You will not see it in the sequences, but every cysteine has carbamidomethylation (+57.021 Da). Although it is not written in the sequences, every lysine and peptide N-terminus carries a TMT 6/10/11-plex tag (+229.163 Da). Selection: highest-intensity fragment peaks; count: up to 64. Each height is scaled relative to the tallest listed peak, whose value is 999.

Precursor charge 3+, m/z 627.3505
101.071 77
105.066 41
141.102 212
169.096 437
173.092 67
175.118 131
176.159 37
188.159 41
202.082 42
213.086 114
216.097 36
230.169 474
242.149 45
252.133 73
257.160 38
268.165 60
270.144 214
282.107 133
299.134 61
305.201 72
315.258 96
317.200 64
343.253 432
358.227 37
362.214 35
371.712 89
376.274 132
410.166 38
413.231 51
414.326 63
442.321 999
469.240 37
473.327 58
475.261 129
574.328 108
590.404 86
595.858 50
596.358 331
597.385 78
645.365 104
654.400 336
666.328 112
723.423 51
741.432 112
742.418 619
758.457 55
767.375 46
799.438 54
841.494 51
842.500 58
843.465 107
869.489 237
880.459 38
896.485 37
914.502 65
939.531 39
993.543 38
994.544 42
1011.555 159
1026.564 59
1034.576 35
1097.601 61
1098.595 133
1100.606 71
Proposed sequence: LVPDSQPATPAVSNVR - 99%
Mods: only the fixed ones
Molecular formula: C79[13C]4H139N22[15N]O26
Monoisotopic mass: 1879.0366 Da
Explained intensity: 74%
Cleavages seen: 12 of 15
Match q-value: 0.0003
From protein: Structural maintenance of chromosomes flexible hinge domain-containing protein 1 (Smchd1, Q6P5D8)
Residues: 1492-1507
Organism: Mus musculus
Peak annotations:
101.071 77 imm(Q)
105.066 41 ?
141.102 212 int. PA-CO
169.096 437 int. PA
173.092 67 int. AT
175.118 131 y1+
176.159 37 ?
188.159 41 ?
202.082 42 int. SN
213.086 114 int. PD
216.097 36 int. SQ
230.169 474 intact tag
242.149 45 ?
252.133 73 int. PAT-H2O
257.160 38 y2-NH3+
268.165 60 int. PAV
270.144 214 int. PAT
282.107 133 ?
299.134 61 ?
305.201 72 ?
315.258 96 a1+
317.200 64 ?
343.253 432 b1+
358.227 37 ?
362.214 35 ?
371.712 89 y7++
376.274 132 ?
410.166 38 ?
413.231 51 y8-H2O++
414.326 63 a2+
442.321 999 b2+
469.240 37 int. PAVSN
473.327 58 ?
475.261 129 y4+
574.328 108 y5+
590.404 86 ?
595.858 50 ?
596.358 331 ?
597.385 78 ?
645.365 104 y6+
654.400 336 b4+
666.328 112 ?
723.423 51 b5-H2O+
741.432 112 b5+
742.418 619 y7+
758.457 55 ?
767.375 46 ?
799.438 54 ?
841.494 51 a6+
842.500 58 ?
843.465 107 y8+
869.489 237 b6+
880.459 38 ?
896.485 37 y9-H2O+
914.502 65 y9+
939.531 39 ?
993.543 38 y10-H2O+
994.544 42 y10-H2O+ isotope
1011.555 159 y10+
1026.564 59 ?
1034.576 35 ?
1097.601 61 ?
1098.595 133 ?
1100.606 71 ?

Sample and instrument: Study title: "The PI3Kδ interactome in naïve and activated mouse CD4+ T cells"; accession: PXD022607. The sample analysed here came from Mus musculus. Sample conditions: material: CD4+ T cell blasts; extract: streptavidin affinity purification; mixed: p110δ-AviTag vs control pull-down, unstimulated vs TCR-stimulated. Digestion enzyme: trypsin. The peptide ions were fragmented by HCD; the mass spectrometer was Q Exactive Plus.